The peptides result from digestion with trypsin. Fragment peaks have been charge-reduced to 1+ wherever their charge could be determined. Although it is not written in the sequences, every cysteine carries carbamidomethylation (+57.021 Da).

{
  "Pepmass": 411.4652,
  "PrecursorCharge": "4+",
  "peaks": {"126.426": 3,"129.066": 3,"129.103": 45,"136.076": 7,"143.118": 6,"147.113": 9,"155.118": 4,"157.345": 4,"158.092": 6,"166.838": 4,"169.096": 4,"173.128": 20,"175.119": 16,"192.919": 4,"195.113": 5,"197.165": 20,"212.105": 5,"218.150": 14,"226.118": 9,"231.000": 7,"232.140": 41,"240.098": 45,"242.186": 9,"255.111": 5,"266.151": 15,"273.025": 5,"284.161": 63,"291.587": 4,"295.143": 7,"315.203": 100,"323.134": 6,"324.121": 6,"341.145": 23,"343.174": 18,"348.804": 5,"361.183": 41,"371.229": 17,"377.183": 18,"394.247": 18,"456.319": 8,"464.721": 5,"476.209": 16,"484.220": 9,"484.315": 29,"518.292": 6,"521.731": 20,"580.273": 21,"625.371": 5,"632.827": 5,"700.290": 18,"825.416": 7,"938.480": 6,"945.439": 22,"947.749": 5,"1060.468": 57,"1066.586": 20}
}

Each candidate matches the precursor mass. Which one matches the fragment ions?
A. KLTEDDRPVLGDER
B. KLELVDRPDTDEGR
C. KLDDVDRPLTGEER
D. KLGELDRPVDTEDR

B fits best.

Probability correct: 99%
Labelled peaks: 175.119 y1, 232.140 y2, 361.183 y3, 476.209 y4, 945.439 y8, 1060.468 y9, 580.273 y10++, 242.186 b2, 371.229 b3, 484.315 b4, 1066.586 b9, 158.092 y1-NH3, 343.174 y3-H2O, 521.731 y9-H2O++, 632.827 b11-H2O++, 456.319 a4